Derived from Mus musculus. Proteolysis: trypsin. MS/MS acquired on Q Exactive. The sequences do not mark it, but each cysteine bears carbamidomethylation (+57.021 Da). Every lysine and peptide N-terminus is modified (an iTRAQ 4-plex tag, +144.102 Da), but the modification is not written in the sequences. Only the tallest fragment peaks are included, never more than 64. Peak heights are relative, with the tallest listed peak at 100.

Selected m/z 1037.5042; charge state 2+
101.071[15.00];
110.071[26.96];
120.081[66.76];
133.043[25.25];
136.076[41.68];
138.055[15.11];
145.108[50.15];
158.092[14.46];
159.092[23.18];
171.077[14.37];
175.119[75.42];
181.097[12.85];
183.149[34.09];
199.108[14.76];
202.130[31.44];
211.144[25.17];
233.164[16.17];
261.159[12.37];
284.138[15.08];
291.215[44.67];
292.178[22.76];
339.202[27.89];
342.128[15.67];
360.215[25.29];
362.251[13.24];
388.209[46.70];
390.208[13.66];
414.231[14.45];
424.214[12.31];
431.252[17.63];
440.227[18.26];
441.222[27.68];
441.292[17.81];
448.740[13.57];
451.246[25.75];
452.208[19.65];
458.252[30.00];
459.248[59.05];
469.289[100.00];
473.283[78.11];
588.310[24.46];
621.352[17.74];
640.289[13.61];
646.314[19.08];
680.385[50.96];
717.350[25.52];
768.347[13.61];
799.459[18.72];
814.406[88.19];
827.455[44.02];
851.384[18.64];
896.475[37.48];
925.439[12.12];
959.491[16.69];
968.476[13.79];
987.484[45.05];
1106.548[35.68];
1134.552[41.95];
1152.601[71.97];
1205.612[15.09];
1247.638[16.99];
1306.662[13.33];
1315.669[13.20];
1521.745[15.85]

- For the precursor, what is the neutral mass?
  The neutral mass is 2072.994 Da, from (m/z − 1.00728) × 2.

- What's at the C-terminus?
  Arginine, i.e. R.

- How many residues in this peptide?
  Number of residues: 15.

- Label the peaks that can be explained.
  175.119 (y1 +R), 458.252 (y3 +PW), 717.350 (y5 +CV), 1106.548 (y8 +FLE), 1205.612 (y9 +V), 1306.662 (y10 +T), 1521.745 (y12 +SQ), 292.178 (b1 +F), 452.208 (b2 +C), 640.289 (b4 +TS), 768.347 (b5 +Q), 158.092 (y1-NH3), 441.222 (y3-NH3), 851.384 (b6-H2O), 424.214 (a2), 101.071 (imm. Q), 120.081 (imm. F), 133.043 (imm. C(cam)), 159.092 (imm. W), 145.108 (cleaved tag)

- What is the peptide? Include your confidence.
  FCTSQTVFLECVPWR (almost certain)

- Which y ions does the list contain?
  y1, y3, y5, y8, y9, y10 and y12.

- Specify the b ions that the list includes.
  b1, b2, b4 and b5.

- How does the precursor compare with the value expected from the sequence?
  The expected m/z is 1037.5040, making the error +0.2 ppm.

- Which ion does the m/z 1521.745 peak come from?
  Peak at m/z 1521.745, assigned y12: the last 12 residues (SQTVFLECVPWR), charge 1+.